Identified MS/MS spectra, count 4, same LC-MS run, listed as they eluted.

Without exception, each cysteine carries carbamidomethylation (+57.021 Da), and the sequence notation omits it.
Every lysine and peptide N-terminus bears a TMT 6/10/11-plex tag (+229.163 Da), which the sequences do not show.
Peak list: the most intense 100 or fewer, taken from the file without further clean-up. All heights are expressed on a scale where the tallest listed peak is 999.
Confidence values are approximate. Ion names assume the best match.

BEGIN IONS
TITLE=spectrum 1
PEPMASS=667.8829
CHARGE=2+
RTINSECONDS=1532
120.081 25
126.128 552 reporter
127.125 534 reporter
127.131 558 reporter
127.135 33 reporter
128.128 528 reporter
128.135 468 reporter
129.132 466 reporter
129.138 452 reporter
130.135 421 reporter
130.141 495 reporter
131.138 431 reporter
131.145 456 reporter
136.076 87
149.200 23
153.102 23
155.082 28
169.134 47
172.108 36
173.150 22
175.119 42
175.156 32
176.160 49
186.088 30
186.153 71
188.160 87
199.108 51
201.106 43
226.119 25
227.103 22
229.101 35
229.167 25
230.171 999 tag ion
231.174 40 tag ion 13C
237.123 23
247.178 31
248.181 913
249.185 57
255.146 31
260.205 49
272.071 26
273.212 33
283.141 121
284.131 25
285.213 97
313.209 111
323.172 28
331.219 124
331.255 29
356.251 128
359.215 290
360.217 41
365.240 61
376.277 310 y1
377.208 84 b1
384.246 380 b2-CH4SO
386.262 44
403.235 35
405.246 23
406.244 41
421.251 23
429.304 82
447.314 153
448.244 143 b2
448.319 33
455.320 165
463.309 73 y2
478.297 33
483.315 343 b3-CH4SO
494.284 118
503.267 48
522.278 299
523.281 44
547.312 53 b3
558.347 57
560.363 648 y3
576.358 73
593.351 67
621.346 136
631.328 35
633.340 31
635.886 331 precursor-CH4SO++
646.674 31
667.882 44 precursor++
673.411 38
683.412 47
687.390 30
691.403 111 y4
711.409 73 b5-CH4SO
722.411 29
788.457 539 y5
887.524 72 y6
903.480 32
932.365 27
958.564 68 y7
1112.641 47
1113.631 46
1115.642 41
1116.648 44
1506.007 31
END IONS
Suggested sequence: M(ox)AVPMPSK, almost certain, 99%

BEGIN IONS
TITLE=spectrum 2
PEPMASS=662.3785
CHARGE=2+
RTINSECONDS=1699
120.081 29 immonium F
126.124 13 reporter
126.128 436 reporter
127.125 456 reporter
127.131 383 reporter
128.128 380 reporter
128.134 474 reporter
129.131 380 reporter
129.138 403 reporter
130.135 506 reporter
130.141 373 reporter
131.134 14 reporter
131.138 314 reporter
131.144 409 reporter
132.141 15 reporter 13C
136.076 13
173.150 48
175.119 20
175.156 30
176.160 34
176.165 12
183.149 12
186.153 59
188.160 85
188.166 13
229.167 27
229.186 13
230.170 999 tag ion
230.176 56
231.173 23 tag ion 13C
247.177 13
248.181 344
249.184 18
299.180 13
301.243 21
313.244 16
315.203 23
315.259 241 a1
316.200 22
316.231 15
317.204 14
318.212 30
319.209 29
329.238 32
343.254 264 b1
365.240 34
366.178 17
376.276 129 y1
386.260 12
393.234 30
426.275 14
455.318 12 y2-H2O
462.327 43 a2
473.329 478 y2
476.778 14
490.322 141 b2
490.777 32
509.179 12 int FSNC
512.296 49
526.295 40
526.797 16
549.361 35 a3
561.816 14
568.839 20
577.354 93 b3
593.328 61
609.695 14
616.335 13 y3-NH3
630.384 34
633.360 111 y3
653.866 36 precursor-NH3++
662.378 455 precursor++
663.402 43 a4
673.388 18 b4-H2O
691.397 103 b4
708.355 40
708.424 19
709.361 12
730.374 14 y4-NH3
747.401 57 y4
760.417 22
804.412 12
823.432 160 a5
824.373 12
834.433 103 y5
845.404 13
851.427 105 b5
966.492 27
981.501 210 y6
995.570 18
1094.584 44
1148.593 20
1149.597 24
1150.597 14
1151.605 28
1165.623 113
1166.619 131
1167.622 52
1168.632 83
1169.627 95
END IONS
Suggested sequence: IFSNCPK, almost certain, 99%

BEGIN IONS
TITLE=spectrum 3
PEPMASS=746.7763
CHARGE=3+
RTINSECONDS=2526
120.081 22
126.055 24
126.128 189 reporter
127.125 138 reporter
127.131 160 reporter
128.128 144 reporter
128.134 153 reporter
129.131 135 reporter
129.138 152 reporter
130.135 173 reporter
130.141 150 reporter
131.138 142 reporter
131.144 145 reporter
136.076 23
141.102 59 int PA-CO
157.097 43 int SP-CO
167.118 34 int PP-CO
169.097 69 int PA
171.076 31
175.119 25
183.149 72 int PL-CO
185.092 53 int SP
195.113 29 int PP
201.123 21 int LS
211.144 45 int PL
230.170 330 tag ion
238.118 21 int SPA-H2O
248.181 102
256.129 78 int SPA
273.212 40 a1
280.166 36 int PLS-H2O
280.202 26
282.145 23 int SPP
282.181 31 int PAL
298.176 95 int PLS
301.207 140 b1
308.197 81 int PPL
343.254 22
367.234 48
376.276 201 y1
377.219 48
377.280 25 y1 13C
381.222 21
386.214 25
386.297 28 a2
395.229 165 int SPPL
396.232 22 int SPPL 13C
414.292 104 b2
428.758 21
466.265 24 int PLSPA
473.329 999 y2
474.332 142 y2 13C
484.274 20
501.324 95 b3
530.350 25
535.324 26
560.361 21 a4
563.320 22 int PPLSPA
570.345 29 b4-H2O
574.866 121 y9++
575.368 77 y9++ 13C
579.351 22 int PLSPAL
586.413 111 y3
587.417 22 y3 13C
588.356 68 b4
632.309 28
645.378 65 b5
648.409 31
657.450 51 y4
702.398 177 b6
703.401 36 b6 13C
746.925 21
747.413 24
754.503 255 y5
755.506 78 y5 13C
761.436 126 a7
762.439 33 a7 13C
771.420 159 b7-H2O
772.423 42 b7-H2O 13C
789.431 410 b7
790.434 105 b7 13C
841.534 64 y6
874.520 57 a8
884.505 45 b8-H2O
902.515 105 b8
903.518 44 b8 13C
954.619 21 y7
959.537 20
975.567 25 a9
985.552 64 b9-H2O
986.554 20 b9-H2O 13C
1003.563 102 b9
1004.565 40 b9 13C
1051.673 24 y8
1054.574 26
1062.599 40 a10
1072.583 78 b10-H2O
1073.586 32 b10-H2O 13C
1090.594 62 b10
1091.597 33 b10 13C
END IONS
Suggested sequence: ALSSGGSITSPPLSPALPK, almost certain, 99%

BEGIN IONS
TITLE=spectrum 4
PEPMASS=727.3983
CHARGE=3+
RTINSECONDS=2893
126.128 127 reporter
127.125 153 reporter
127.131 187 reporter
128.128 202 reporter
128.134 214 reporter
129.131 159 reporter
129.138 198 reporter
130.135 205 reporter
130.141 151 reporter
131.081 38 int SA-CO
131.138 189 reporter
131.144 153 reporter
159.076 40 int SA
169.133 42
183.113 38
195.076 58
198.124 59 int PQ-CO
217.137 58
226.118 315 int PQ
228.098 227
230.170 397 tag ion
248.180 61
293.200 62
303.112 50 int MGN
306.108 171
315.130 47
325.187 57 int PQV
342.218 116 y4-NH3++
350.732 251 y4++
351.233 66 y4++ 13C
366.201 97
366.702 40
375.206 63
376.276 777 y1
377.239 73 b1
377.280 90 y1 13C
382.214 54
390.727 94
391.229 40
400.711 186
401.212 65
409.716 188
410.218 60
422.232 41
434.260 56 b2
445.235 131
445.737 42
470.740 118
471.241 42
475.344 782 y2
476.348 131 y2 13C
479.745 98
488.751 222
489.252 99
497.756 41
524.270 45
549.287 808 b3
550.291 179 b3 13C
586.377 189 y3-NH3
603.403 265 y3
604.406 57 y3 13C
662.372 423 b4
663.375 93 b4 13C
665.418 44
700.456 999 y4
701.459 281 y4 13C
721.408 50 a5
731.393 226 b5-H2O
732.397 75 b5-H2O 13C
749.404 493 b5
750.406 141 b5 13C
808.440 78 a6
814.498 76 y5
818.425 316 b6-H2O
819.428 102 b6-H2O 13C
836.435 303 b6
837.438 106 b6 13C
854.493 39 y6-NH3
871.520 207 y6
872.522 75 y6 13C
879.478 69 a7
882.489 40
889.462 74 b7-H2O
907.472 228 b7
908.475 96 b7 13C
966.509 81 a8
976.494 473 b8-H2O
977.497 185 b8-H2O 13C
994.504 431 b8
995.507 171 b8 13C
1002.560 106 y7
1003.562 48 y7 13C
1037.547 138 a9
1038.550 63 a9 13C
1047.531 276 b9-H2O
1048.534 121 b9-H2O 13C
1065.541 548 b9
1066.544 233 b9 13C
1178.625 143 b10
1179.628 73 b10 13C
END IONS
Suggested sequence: FGDLSSASAIMGNPQVK, almost certain, 99%

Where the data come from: Derived from Rattus norvegicus. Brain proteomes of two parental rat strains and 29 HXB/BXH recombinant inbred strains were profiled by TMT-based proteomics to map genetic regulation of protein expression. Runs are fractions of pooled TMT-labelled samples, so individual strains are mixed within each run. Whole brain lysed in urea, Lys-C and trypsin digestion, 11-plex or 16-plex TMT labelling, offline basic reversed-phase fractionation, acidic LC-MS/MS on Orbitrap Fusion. Sample conditions: material: whole brain. The protease used was trypsin. The measurements used Orbitrap Fusion as the mass spectrometer and HCD for fragmentation.